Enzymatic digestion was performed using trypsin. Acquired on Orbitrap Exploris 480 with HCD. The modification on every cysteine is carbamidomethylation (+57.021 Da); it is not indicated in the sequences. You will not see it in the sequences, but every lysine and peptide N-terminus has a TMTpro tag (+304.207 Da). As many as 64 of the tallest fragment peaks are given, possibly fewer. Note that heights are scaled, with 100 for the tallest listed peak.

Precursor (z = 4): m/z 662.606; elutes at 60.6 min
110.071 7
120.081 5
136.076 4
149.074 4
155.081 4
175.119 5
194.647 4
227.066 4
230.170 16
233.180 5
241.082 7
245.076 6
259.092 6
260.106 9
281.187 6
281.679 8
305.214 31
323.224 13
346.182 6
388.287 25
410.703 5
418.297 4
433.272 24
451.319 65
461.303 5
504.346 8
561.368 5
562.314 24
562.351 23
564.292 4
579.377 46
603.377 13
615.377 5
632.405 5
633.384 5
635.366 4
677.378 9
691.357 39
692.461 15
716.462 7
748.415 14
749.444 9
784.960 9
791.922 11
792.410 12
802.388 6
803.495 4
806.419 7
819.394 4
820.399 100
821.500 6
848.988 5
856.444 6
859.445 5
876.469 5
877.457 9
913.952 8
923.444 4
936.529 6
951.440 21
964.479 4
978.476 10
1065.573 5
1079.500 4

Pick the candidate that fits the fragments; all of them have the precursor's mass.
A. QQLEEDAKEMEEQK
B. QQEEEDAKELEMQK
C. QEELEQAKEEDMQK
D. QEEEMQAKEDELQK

QEEEMQAKEDELQK, listed as D. Compare the matched b and y ions: 3 for A, 3 for B, 5 for C and 19 for D.

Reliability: 0.99
Explained peaks: ED-18 internal 227.066, EE-18 internal 241.082, ED internal 245.076, EE internal 259.092, MQ internal 260.106, y2-17^2+ 281.679, cleaved tag 305.214, b1 433.272, y1 451.319, AK internal 504.346, y2-18 561.368, b2 562.314, y2-17 562.351, y2 579.377, AKE-18 internal 615.377, QAK internal 632.405, AKE internal 633.384, KED internal 677.378, b3 691.357, y3 692.461, AKED internal 748.415, y7^2+ 749.444, y8^2+ 784.960, b8^2+ 791.922, a4 792.410, b4-18 802.388, y4-18 803.495, KEDE internal 806.419, b4 820.399, y4 821.500, y9^2+ 848.988, b9^2+ 856.444, b10^2+ 913.952, a5 923.444, y5 936.529, b5 951.440, b11^2+ 978.476, y6 1065.573, b6 1079.500